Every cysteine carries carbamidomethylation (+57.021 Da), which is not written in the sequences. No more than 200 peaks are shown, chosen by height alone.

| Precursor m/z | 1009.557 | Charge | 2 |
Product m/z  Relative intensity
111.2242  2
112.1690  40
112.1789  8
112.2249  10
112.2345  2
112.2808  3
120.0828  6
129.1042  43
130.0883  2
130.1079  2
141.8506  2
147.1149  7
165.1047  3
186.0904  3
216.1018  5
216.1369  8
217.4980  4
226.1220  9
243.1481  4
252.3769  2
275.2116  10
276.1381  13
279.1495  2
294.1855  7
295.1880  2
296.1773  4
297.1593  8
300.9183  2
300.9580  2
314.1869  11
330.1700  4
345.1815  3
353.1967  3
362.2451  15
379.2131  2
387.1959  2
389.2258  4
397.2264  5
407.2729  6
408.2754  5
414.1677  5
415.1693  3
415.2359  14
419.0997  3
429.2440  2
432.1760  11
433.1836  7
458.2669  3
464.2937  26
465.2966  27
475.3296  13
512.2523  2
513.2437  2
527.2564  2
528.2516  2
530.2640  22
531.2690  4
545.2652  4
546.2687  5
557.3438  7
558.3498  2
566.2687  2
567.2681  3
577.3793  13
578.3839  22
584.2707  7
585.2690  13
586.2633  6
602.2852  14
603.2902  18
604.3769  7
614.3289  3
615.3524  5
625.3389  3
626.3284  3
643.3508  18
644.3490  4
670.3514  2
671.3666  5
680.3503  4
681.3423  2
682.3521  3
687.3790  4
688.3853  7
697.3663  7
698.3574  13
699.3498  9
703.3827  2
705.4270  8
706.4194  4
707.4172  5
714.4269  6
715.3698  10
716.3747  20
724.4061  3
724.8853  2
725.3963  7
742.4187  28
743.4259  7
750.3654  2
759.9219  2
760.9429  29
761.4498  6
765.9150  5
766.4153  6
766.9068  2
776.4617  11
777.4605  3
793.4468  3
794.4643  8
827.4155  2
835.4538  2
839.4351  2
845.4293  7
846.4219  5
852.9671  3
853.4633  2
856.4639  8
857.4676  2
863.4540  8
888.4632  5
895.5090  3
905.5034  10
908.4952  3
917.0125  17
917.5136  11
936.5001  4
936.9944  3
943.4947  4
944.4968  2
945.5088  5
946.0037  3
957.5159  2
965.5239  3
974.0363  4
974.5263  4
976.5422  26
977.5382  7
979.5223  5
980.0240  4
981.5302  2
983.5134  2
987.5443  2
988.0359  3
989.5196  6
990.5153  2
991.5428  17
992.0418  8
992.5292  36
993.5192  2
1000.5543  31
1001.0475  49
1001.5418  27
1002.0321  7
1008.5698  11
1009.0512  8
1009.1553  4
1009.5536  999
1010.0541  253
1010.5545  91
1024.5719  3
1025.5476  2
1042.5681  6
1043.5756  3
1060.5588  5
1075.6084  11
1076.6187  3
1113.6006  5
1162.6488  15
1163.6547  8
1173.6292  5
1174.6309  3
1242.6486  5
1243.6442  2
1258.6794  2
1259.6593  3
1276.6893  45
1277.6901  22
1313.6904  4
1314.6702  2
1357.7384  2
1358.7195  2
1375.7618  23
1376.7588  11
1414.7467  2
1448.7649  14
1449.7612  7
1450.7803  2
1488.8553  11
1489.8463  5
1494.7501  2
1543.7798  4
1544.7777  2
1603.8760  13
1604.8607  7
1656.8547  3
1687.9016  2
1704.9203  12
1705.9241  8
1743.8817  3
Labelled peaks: 147.1149: y1 +K; 275.2116: y2 +K; 362.2451: y3 +S; 475.3296: y4 +L; 604.3769: y5 +E; 705.4270: y6 +T; 776.4617: y7 +A; 905.5034: y8 +E; 976.5422: y9 +A; 1075.6084: y10 +V; 1162.6488: y11 +S; 1276.6893: y12 +N; 1375.7618: y13 +V; 688.3853: y13++; 1488.8553: y14 +L; 1603.8760: y15 +D; 1704.9203: y16 +T; 852.9671: y16++; 917.0125: y17++ +K; 974.0363: y18++ +N; 186.0904: b2 +AN; 314.1869: b3 +K; 415.2359: b4 +T; 530.2640: b5 +D; 643.3508: b6 +L; 742.4187: b7 +V; 856.4639: b8 +N; 943.4947: b9 +S; 1042.5681: b10 +V; 1113.6006: b11 +A; 1242.6486: b12 +E; 1313.6904: b13 +A; 1414.7467: b14 +T; 1543.7798: b15 +E; 1656.8547: b16 +L; 936.5001: b18++ +SK; 129.1042: y1-H2O; 130.0883: y1-NH3; 1258.6794: y12-H2O; 1259.6593: y12-NH3; 1357.7384: y13-H2O; 1687.9016: y16-NH3; 908.4952: y17-NH3++; 965.5239: y18-NH3++; 296.1773: b3-H2O; 297.1593: b3-NH3; 397.2264: b4-H2O; 512.2523: b5-H2O; 625.3389: b6-H2O; 626.3284: b6-NH3; 724.4061: b7-H2O; 725.3963: b7-NH3; 839.4351: b8-NH3; 1025.5476: b10-NH3; 863.4540: b17-H2O++; 615.3524: a6; 714.4269: a7; 1000.5543: precursor-H2O++; 1001.0475: precursor-NH3++; 1009.5536: precursor++; 216.1369: int SK; 243.1481: int NK; 330.1700: int TDL; 345.1815: int KTD; 387.1959: int SVAE; 458.2669: int KTDL; 130.1079: y1-H2O M+1; 531.2690: b5 M+1; 644.3490: b6 M+1; 743.4259: b7 M+1; 777.4605: y7 M+1; 853.4633: y16++ M+1; 857.4676: b8 M+1; 917.5136: y17++ M+1; 936.9944: b18++ M+1; 944.4968: b9 M+1; 977.5382: y9 M+1; 1001.5418: precursor-NH3++ M+1; 1010.0541: precursor++ M+1; 1010.5545: precursor++ M+2; 1043.5756: b10 M+1; 1076.6187: y10 M+1; 1163.6547: y11 M+1; 1243.6442: b12 M+1; 1277.6901: y12 M+1; 1376.7588: y13 M+1; 1489.8463: y14 M+1; 1544.7777: b15 M+1; 1705.9241: y16 M+1
Suggested sequence: ANKTDLVNSVAEATELSKK
Chance of being right: 0.99
Modified residues: none | Molecular formula: C85H148N24O32 | Explained intensity: 74% | Backbone bonds with an ion: 18 of 18 | Protein: HU family DNA-binding protein (hbs, A0A1D2JWY2) | Position in protein: 2-20 | Species: Brochothrix thermosphacta | Neutral mass: 2017.099 Da | Order taken from the database: none

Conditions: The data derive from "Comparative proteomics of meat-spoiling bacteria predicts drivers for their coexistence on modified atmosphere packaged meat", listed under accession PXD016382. Experimental condition: material: bacterial cells; medium: meat simulation medium; time: exponential growth phase. Peptides were produced with trypsin as the protease. Mass spectrometer Q Exactive HF-X, fragmentation HCD.